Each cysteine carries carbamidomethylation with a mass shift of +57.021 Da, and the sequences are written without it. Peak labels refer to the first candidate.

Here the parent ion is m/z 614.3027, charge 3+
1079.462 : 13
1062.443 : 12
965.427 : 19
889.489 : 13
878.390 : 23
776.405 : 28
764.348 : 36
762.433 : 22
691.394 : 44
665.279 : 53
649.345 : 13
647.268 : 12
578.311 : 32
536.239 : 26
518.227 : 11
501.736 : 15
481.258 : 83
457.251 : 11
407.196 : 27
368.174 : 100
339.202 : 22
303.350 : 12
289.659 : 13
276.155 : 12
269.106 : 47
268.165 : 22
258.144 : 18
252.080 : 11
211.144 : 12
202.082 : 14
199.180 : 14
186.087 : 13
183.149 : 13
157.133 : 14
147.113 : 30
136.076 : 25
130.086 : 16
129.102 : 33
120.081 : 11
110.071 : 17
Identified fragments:
147.113,y1 +K
276.155,y2 +E
407.196,y3 +M
536.239,y4 +E
665.279,y5 +E
764.348,y6 +V
878.390,y7 +N
965.427,y8 +S
1079.462,y9 +N
269.106,b2 +MH
368.174,b3 +V
481.258,b4 +I
578.311,b5 +P
289.659,b5^2
691.394,b6 +L
762.433,b7 +A
129.102,y1-H2O
130.086,y1-NH3
258.144,y2-H2O
518.227,y4-H2O
647.268,y5-H2O
1062.443,y9-NH3
183.149,internal-IP-CO
186.087,internal-AN
202.082,internal-NS
211.144,internal-IP
110.071,Imm-H
Suggested sequence: MHVIPLANSNVEEMEK
Match confidence: high
Other possibilities: none found
Intensity explained: 78%
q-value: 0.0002
Neutral mass: 1839.886 Da
Order not fixed by the main ion series: M1-H2

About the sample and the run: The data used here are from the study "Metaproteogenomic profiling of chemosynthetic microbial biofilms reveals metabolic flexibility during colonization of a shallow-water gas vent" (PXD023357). Conditions of this sample: organism: microbial mat metagenome (Epsilon- and Gammaproteobacteria); material: filamentous microbial biofilm; setting: shallow-water marine gas vent, about 3 m depth; extract: total protein, Laemmli buffer and urea, in-gel trypsin digest; method: label-free nanoLC-MS/MS, C18, Q Exactive HF, data-dependent acquisition. The digest was prepared with trypsin.